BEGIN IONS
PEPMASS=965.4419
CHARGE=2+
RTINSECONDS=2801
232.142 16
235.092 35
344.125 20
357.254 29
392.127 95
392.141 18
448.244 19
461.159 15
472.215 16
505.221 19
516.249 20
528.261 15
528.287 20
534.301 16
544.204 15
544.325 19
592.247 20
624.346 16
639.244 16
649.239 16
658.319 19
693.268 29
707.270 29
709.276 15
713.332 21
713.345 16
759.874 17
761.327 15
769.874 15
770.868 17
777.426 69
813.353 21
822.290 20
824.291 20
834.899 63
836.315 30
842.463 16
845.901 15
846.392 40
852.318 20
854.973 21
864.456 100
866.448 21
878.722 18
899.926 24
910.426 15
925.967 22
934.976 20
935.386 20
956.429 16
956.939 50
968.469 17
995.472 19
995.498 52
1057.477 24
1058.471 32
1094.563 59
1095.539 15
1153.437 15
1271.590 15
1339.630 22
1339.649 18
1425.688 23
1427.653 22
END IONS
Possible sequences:
1. MMELSDEVMSPHGEPIK (prob. 0.99)
Elemental formula: C81H132N20O28S3
Precursor error: +0.5 ppm
Bonds covered: 10 of 16
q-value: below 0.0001
From protein: Guanylate cyclase soluble subunit alpha-1 (GUCY1A1, Q02108)
Location: 556-572
Assigned peaks: 357.254 -> y3, 777.426 -> y7, 864.456 -> y8, 995.498 -> y9, 1094.563 -> y10, 1425.688 -> y13, 713.332 -> y13++, 769.874 -> y14++, 899.926 -> y16++, 392.127 -> b3, 505.221 -> b4, 592.247 -> b5, 707.270 -> b6, 836.315 -> b7, 935.386 -> b8, 1153.437 -> b10, 235.092 -> a2, 956.429 -> parent-H2O++, 956.939 -> parent-NH3++

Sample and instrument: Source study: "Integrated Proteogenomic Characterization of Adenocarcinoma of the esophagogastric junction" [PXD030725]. The sample is from Homo sapiens. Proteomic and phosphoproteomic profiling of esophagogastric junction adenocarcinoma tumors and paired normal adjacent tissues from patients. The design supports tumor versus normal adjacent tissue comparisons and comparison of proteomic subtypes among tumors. Recorded for this sample: material: esophagogastric junction tissue. The digest was prepared with trypsin. The spectra were recorded on autoflex.